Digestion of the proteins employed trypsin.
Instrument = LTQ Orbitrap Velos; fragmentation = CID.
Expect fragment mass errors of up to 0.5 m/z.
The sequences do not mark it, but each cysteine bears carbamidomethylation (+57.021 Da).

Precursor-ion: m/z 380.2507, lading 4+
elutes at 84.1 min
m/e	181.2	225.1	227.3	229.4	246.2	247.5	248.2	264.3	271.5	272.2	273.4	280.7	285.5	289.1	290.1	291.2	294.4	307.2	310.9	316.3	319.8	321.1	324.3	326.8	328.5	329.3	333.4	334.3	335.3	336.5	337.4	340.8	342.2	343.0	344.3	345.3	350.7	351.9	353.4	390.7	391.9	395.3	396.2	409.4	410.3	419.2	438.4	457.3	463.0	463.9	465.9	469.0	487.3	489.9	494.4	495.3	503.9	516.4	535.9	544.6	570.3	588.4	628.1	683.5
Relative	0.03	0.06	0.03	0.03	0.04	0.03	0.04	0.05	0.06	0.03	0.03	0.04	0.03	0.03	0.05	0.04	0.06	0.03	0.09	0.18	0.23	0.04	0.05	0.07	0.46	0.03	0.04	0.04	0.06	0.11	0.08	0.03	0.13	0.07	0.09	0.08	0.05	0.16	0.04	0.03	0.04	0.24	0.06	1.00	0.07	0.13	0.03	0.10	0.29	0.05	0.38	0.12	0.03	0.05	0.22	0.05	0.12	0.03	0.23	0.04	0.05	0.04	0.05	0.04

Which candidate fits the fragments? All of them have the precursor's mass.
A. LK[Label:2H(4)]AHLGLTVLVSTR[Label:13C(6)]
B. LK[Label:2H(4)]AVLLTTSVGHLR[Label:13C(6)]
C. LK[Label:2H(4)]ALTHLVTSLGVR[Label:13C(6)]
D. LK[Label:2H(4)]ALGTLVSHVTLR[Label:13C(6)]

LK[Label:2H(4)]ALGTLVSHVTLR[Label:13C(6)], labeled D.

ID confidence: 99%
Explained peaks: 181.2 y1, 246.2 b2, 294.4 y2, 310.9 y8(3+), 316.3 y5(2+), 395.3 y3, 396.2 y3 iso1, 409.4 y7(2+), 465.9 y8(2+), 469.0 y13(3+), 487.3 b5, 494.4 y4, 495.3 y4 iso1, 503.9 b10-H2O(2+), 535.9 y10-H2O(2+), 588.4 b6